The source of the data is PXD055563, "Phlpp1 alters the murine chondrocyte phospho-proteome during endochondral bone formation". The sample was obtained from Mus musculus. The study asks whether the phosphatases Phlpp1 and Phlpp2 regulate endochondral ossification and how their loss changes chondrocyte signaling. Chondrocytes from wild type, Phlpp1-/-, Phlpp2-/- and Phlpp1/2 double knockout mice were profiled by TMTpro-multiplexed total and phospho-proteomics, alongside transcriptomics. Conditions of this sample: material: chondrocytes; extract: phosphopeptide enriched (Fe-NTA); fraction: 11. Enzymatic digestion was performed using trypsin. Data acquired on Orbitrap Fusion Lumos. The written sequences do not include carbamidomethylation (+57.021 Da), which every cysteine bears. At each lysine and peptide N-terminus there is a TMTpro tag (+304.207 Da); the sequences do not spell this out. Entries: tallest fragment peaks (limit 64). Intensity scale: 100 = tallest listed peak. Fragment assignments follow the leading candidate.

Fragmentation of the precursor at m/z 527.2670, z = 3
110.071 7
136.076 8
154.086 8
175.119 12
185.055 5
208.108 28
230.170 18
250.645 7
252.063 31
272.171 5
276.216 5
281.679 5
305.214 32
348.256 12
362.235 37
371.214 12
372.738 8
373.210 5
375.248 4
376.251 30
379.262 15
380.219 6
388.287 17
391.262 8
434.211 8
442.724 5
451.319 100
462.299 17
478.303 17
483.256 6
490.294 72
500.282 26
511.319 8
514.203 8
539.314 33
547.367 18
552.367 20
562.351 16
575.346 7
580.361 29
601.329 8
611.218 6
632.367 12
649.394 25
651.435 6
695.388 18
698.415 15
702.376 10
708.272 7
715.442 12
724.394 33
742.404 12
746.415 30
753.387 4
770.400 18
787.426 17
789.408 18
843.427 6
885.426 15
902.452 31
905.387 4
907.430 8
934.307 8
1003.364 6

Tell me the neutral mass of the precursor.
From (m/z − 1.00728) × 3 we get 1578.779 Da.

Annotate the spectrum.
451.32,y1 +K
580.36,y2 +E
695.39,y3 +D
362.24,b1 +G
490.29,b2 +Q
562.35,y2-H2O
281.68,y2-H2O++
787.43,b5-H3PO4
902.45,b6-H3PO4
462.30,a2
305.21,whole tag

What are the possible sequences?
1. GQLS[Phospho]DDEK (prob. 99%)

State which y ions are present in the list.
y1, y2 and y3.

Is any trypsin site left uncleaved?
No, none.